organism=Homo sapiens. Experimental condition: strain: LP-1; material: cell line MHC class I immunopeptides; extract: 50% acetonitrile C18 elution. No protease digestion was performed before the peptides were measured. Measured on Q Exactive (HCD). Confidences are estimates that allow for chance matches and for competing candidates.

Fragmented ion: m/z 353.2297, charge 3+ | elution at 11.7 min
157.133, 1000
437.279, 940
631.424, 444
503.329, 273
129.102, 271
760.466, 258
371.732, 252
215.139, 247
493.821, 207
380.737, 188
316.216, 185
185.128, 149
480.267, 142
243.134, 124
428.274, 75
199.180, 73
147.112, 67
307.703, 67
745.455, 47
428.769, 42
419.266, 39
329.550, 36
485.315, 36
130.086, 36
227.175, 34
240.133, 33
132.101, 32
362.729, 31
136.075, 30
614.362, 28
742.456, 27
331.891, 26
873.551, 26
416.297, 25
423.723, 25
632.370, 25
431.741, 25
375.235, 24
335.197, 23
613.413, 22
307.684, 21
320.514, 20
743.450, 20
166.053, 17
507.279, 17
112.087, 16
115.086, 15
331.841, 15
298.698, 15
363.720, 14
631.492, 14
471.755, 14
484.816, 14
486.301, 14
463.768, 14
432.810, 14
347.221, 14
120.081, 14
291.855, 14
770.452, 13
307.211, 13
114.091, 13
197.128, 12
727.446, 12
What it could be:
- AILEKSRLK (99%)
PTMs: none; Elemental formula: C47H88N14O13; Theoretical neutral mass: 1056.6655 Da; Mass error: +1.6 ppm; Explained intensity: 87%; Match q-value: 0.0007; From protein: Pre-mRNA-processing factor 6 (PRPF6, O94906); Protein positions: 764-772; Species: Homo sapiens; Order not shown by the fragments: R7-L8
Marked peaks:
157.133 → a2
437.279 → y7^2
631.424 → y5
503.329 → y4
129.102 → y1-H2O
760.466 → y6
371.732 → y6-H2O^2
215.139 → int(LE-CO)
493.821 → y8^2
380.737 → y6^2
316.216 → y5^2
185.128 → b2
243.134 → int(LE)
428.274 → y7-H2O^2
199.180 → int(IL-CO)
147.112 → y1
307.703 → y5-NH3^2
428.769 → y7-NH3^2
329.550 → y8^3
485.315 → y4-H2O
130.086 → y1-NH3
227.175 → int(IL)
742.456 → y6-H2O
873.551 → y7
416.297 → y3
613.413 → y5-H2O
112.087 → immonium R-NH3
484.816 → y8-H2O^2
486.301 → y4-NH3
347.221 → parent-H2O^3
291.855 → y7^3
307.211 → y5-H2O^2